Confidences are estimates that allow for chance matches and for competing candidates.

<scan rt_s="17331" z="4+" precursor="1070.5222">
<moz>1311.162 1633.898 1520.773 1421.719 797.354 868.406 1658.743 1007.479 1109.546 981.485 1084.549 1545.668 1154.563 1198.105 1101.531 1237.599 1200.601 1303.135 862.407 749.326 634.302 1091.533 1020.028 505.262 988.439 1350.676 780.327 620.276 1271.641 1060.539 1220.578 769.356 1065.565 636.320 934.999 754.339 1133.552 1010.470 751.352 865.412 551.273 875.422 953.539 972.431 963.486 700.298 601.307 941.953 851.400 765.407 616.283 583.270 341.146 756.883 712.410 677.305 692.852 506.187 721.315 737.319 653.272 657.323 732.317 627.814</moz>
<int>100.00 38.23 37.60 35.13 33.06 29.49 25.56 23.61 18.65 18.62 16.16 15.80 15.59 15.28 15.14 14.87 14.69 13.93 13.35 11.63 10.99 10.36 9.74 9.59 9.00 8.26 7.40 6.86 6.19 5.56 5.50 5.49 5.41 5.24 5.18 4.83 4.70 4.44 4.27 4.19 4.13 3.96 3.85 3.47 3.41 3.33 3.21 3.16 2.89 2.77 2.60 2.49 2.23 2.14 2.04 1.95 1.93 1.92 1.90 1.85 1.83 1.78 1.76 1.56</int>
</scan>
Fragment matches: internal PEN (341.146); y5+ (505.262); internal DENF (506.187); internal PENLE (583.270); y6-H2O+ (616.283); internal PLFM[Oxidation]D (620.276); y6+ (634.302); b11-NH3++ (700.298); b6-NH3+ (780.327); b6+ (797.354); y8+ (868.406); y9-H2O+ (963.486); y9+ (981.485); b8+ (1007.479); y19++ (1020.028); y20++ (1084.549); y29+++ (1091.533); y10+ (1109.546); b9+ (1154.563); y22++ (1198.105); y11-NH3+ (1220.578); y11+ (1237.599); y24++ (1311.162); y12+ (1350.676); y13+ (1421.719); y14+ (1520.773); b12+ (1545.668); y15+ (1633.898); b13+ (1658.743)
Peptide: YKDENFPLFM[Oxidation]DELPENLEGNPHLVALQQLAYEGETAK
Match confidence: very strong
PTMs: oxidation on M10 | Explained intensity: 74% | Bonds covered: 18 of 36 | Residues the ladder does not order: Y1-F6, P7-L8, M10-E12, P14-E15, N16-L17, G19-H22, A30-Y31, G33-K37

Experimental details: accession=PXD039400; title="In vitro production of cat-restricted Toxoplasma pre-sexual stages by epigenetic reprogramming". Species in the dataset: Homo sapiens and Toxoplasma gondii RH. Recorded for this sample: strain: RH AP2XII-1 mAID / AP2XI-2 mAID; material: infected human foreskin fibroblast cells; genotype: AP2XII-1 and AP2XI-2 conditional double knockdown (auxin-inducible degron); treatment: indole-3-acetic acid (AP2 depletion); time: 48 h; medium: DMEM with 10% fetal bovine serum. Protease: trypsin. The instrument was Q Exactive HF.